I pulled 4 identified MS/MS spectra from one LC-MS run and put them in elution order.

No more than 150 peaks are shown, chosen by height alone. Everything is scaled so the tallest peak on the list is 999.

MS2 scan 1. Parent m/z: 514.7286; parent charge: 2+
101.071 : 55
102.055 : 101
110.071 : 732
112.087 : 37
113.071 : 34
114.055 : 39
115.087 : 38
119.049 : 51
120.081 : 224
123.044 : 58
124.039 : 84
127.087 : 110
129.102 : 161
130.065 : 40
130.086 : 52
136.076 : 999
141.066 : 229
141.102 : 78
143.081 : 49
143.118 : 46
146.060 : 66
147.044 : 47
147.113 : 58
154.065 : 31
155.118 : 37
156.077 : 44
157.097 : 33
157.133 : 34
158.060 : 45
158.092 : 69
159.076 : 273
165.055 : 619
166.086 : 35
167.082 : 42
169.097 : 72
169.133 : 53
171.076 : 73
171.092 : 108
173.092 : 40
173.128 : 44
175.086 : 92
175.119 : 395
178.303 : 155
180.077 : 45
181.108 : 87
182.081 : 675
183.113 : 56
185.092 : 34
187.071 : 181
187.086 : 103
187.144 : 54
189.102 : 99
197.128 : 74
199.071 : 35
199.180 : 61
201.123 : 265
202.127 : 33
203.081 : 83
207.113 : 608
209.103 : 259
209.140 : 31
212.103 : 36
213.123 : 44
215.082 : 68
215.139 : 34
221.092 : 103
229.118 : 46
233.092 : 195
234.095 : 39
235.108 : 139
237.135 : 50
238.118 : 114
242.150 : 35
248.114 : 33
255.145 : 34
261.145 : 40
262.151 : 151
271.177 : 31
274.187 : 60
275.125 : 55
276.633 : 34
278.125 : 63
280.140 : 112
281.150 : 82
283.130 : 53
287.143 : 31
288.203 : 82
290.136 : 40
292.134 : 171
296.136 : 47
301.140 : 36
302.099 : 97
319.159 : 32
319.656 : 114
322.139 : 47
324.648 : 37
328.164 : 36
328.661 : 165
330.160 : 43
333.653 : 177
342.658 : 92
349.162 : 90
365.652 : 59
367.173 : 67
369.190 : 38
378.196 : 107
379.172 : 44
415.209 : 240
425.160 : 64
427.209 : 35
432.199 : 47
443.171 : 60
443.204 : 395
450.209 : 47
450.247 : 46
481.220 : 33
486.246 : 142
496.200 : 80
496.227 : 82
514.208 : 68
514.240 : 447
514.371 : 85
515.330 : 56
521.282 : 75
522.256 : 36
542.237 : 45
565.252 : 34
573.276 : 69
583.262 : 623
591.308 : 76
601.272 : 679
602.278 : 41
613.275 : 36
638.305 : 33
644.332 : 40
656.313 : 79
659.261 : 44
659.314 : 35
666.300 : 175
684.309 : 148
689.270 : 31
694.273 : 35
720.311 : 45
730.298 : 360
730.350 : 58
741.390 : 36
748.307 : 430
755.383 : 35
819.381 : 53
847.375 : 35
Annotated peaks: H immonium at 110.071, F immonium at 120.081, Y immonium at 136.076, internal AS-H2O at 141.066, internal AS at 159.076, internal AH-CO at 181.108, y1+ at 182.081, a2+ at 207.113, internal AH at 209.103, b2+ at 235.108, internal HAS-H2O at 278.125, internal AHA at 280.140, y2+ at 281.150, b6-H2O++ at 292.134, internal HAS at 296.136, b6++ at 301.140, b7-H2O++ at 365.652, internal AHAS at 367.173, a4+ at 415.209, internal FAHA at 427.209, internal HASM[+15.9949] at 443.171, b4+ at 443.204, b5-H2O+ at 496.227, y5-CH4SO+ at 522.256, a6+ at 573.276, b6-H2O+ at 583.262, b6+ at 601.272, b6+ M+1 at 602.278, y6-CH4SO+ at 659.314, b7-CH4SO+ at 684.309, a7+ at 720.311, b7-H2O+ at 730.298, y7-CH4SO+ at 730.350, b7+ at 748.307, a8+ at 819.381, b8+ at 847.375
Possible peptides: {"SFAHASM[+15.9949]VY": 0.99}
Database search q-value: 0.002 | Protein match: Isocitrate dehydrogenase [NADP] (O3P69_015155, A0AAW0T409) | Position in protein: 190-198 | Residues whose order the peaks leave open: S1-F2, A3-H4, A5-S6

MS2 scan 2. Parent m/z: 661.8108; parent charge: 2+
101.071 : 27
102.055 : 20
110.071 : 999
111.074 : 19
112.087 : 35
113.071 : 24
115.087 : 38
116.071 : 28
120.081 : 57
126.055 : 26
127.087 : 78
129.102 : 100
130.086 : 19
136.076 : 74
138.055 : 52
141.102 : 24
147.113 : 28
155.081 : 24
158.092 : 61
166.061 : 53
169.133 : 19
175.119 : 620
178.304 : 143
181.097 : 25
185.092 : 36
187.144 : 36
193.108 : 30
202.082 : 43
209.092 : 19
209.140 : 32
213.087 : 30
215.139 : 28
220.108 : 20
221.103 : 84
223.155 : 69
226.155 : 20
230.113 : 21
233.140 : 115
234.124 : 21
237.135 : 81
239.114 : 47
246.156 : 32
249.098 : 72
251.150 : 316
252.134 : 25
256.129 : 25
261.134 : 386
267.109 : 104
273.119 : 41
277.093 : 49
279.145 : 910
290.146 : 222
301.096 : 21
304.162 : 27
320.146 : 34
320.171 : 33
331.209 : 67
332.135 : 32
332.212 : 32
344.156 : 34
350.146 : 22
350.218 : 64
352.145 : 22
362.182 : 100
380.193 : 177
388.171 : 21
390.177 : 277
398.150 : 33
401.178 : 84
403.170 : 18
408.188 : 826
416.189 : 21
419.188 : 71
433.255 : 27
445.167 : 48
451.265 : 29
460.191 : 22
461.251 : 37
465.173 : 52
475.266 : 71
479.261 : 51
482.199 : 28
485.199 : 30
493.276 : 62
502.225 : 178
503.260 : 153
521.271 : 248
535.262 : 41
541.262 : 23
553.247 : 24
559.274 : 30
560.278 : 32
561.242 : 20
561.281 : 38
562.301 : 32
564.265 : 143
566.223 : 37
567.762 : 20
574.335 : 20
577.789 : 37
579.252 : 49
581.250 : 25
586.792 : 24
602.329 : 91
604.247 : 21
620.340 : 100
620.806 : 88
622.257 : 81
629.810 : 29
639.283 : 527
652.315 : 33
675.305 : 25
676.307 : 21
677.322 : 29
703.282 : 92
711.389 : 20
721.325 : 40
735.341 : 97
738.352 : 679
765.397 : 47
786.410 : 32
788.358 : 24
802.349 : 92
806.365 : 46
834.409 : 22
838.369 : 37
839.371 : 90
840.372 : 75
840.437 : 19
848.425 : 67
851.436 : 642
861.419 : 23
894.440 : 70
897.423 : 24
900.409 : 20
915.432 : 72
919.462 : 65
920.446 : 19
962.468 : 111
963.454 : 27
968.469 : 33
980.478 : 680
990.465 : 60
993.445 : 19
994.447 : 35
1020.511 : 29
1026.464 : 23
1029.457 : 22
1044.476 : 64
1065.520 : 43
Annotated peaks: E immonium at 102.055, H immonium at 110.071, H immonium M+1 at 111.074, R-NH3 immonium at 112.087, y1-NH3+ at 158.092, y1+ at 175.119, internal VH-CO at 209.140, internal VH at 237.135, internal HE-CO at 239.114, internal HE-H2O at 249.098, a2+ at 251.150, b2-H2O+ at 261.134, internal HE at 267.109, y2-NH3+ at 273.119, b2+ at 279.145, y2+ at 290.146, y5-CH4SO++ at 320.146, internal IVH at 350.218, y5++ at 352.145, a3+ at 380.193, b3-H2O+ at 390.177, y3-H2O+ at 401.178, b3+ at 408.188, y3+ at 419.188, internal HEIV at 479.261, a4+ at 493.276, y4-CH4SO+ at 502.225, b4-H2O+ at 503.260, b4+ at 521.271, y4+ at 566.223, b5-H2O+ at 602.329, b5+ at 620.340, precursor-CH4SO++ at 629.810, y5-CH4SO+ at 639.283, y5+ at 703.282, y6-CH4SO+ at 738.352, y6+ at 802.349, b7-CH4SO+ at 840.437, y7-CH4SO+ at 851.436, y7-H2O+ at 897.423, y7+ at 915.432, y8-CH4SO+ at 980.478, y8-H2O+ at 1026.464, y8+ at 1044.476
Possible peptides: {"[+27.9949]-IHEIVHM[+15.9949]EDR": 0.85, "something unlisted": 0.15}
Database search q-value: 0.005 | Residues whose order the peaks leave open: I1-H2

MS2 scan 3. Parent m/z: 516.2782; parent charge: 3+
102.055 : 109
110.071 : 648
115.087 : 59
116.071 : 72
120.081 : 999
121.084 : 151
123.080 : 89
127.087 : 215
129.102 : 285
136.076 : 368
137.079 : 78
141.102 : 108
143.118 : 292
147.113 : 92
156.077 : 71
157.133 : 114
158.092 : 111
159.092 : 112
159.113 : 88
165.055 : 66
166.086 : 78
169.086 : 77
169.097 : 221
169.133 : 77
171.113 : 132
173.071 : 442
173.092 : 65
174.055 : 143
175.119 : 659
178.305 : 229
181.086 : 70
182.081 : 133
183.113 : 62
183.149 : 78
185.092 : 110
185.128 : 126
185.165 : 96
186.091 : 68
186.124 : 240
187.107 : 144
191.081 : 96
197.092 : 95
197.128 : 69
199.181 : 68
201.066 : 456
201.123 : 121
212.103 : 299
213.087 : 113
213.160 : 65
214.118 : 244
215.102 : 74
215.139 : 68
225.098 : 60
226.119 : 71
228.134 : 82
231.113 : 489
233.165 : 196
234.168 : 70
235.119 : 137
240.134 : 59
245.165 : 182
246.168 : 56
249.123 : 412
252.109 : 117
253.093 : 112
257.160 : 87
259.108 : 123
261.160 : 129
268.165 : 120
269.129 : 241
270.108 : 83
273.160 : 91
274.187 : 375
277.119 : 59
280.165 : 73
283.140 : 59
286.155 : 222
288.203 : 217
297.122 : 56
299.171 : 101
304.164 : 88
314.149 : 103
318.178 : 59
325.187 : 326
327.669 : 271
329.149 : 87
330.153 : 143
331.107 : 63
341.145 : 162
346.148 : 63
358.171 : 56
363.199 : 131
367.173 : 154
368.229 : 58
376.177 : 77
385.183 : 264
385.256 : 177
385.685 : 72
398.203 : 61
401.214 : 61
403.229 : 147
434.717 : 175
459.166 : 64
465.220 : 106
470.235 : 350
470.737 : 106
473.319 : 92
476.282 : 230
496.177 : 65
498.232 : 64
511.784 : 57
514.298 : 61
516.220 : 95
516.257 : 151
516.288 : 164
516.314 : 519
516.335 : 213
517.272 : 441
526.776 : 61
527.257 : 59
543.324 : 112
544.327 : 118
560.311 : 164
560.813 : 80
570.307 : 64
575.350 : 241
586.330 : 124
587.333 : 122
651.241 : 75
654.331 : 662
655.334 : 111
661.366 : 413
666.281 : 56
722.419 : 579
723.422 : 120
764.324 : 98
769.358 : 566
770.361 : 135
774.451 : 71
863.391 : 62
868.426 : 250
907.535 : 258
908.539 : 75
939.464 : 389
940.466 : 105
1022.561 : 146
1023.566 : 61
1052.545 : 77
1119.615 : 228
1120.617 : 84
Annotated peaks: F immonium at 120.081, F immonium M+1 at 121.084, y1-NH3+ at 158.092, y1+ at 175.119, a2+ at 186.124, b2-NH3+ at 197.092, b2+ at 214.118, internal PDG at 270.108, y3+ at 363.199, internal PDGK at 398.203, y4+ at 476.282, y9++ at 511.784, y10++ at 560.311, y10++ M+1 at 560.813, y5+ at 575.350, y6+ at 722.419, y6+ M+1 at 723.422, y8+ at 907.535, y8+ M+1 at 908.539, y9+ at 1022.561, y9+ M+1 at 1023.566, y10+ at 1119.615, y10+ M+1 at 1120.617
Possible peptides: {"VNVDPDGKFVISTR": 0.99}
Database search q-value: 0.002 | Residues whose order the peaks leave open: V1-N2, V3-D4, G7-K8, S12-T13

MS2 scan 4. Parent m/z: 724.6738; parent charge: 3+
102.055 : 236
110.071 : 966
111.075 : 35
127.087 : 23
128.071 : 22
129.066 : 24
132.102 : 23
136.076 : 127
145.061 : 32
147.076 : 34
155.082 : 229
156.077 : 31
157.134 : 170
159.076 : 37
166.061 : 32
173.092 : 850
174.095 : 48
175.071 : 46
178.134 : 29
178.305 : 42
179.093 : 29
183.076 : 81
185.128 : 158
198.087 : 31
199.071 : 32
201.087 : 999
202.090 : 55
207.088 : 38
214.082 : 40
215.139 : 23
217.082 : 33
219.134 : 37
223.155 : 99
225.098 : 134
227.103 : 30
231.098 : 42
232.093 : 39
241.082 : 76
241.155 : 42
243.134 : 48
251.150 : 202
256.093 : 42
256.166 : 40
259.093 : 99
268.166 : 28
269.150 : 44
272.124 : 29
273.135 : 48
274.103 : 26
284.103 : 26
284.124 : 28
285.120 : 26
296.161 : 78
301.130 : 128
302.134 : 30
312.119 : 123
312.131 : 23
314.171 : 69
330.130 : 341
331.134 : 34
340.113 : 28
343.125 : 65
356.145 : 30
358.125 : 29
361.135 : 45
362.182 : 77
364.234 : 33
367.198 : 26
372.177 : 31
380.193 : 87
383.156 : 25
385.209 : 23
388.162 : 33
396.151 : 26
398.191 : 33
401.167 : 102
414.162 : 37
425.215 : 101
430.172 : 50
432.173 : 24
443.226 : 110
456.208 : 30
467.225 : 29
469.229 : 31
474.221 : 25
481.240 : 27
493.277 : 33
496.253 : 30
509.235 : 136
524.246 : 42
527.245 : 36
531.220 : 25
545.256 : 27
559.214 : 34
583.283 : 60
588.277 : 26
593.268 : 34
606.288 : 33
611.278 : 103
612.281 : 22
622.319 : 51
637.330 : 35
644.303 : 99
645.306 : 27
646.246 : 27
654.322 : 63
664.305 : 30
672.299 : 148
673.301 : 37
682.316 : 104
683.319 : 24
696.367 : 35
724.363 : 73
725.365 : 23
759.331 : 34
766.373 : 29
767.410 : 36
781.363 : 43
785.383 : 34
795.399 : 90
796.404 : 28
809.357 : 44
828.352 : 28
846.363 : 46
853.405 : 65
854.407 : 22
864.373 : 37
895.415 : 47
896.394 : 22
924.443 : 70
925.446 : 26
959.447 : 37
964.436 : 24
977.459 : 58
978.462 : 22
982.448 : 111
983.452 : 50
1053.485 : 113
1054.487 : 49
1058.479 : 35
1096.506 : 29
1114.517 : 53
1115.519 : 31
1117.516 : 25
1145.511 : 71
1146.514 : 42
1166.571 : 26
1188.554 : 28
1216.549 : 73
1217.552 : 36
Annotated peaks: E immonium at 102.055, H immonium at 110.071, H immonium M+1 at 111.075, y1+ at 132.102, Y immonium at 136.076, internal SG at 145.061, internal SS-CO at 147.076, internal AL-CO at 157.134, internal AS at 159.076, a2+ at 173.092, a2+ M+1 at 174.095, internal SS at 175.071, b2-H2O+ at 183.076, internal AL at 185.128, internal SE-H2O at 199.071, b2+ at 201.087, b2+ M+1 at 202.090, internal HS-H2O at 207.088, internal SGS-H2O at 214.082, internal EL-CO at 215.139, internal SE at 217.082, y2+ at 219.134, internal LH-CO at 223.155, internal HS at 225.098, internal EE-CO at 231.098, internal SGS at 232.093, internal EE-H2O at 241.082, internal EL at 243.134, internal LH at 251.150, internal GSE-H2O at 256.093, internal ALA at 256.166, internal EE at 259.093, internal YH-CO at 273.135, internal GSE at 274.103, internal EAL-H2O at 296.161, internal YH at 301.130, internal YH M+1 at 302.134, b3-H2O+ at 312.119, internal HSS at 312.131, internal EAL at 314.171, b3+ at 330.130, b3+ M+1 at 331.134, internal SGSE at 361.135, internal ELH-H2O at 362.182, internal LHL at 364.234, internal LEE at 372.177, internal ELH at 380.193, b4-H2O+ at 383.156, internal EALA at 385.209, internal YHS at 388.162, b4+ at 401.167, y4-H2O+ at 425.215, internal EYH at 430.172, y4+ at 443.226, internal SELH at 467.225, internal ELHL at 493.277, internal HLEE at 509.235, internal EEYH at 559.214, y5-H2O+ at 588.277, y5+ at 606.288, y7-H2O+ at 846.363, y7+ at 864.373, y8-H2O+ at 959.447, y8+ at 977.459, y8+ M+1 at 978.462, y9-H2O+ at 1096.506, y9+ at 1114.517, y9+ M+1 at 1115.519
Possible peptides: {"AEEALASGSELHLEEYHSSL": 0.90}
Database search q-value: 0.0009 | Protein match: Hemocyanin subunit 1 (A0A0U1ZVT9) | Position in protein: 566-585 | Residues whose order the peaks leave open: A1-E2, L5-L11, H17-S18

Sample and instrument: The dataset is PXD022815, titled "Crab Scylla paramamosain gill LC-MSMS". The sample comes from Scylla paramamosain. Label-free proteomics of mud crab gills to study responses to low (5 ppt) and high (33 ppt) salinity compared with 25 ppt control, after 6 hours and 10 days of exposure. Three individuals per group were sampled. Protease: trypsin. These are HCD spectra acquired on Orbitrap Fusion Lumos.